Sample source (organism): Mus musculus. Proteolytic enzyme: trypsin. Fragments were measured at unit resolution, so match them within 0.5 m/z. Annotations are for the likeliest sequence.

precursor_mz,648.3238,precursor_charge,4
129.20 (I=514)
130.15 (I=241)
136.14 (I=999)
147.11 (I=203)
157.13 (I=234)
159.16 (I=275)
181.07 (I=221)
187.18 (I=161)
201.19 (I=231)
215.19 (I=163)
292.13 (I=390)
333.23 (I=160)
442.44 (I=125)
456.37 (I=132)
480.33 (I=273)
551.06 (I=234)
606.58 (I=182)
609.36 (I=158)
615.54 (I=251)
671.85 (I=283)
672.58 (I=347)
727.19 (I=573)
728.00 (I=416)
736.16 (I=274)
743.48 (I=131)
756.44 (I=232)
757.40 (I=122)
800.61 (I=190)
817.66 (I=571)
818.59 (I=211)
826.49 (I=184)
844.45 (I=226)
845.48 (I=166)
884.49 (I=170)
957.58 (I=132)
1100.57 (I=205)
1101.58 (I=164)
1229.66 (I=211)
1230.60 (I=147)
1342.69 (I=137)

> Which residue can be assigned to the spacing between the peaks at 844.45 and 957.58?
The spacing comes out at 113.13. That corresponds to leucine or isoleucine (L/I), residue mass 113.08.

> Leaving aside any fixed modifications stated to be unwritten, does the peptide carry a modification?
Modifications to report: none.

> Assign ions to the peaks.
147.11: y1, 333.23: y3, 480.33: y4, 609.36: y5, 756.44: y6, 884.49: y7, 1100.57: y9, 551.06: y9^2, 1229.66: y10, 615.54: y10^2, 1342.69: y11, 671.85: y11^2, 736.16: y12^2, 817.66: y13^2, 743.48: b6, 844.45: b7, 957.58: b8, 129.20: y1-18, 826.49: b7-18, 442.44: b4 or y11-18^3, 606.58: y10-18^2 or b15-18^3, 136.14: imm. Y, 159.16: imm. W, 757.40: y6 iso1, 1101.58: y9 iso1, 1230.60: y10 iso1

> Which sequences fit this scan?
AKELWDTLYQLETDKFEFGEK 99%

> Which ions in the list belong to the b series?
b6, b7 and b8.